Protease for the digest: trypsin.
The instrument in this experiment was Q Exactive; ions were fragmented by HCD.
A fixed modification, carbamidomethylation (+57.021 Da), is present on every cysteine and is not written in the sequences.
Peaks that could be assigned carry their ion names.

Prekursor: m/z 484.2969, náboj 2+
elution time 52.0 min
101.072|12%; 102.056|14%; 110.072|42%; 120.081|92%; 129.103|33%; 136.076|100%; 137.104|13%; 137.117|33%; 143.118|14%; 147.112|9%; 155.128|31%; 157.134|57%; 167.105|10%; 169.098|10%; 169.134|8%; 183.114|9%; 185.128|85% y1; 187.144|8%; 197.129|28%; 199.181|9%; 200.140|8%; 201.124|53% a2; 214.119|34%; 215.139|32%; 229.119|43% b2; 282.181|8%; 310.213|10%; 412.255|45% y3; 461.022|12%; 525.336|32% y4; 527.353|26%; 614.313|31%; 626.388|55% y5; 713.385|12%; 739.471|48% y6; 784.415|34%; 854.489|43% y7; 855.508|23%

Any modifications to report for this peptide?
Yes, modified as follows: a heavy SILAC label on R8.

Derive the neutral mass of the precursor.
966.579 Da, the result of (m/z minus 1.00728) times 2.

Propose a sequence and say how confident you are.
IDLTLLNR(+10), 0.99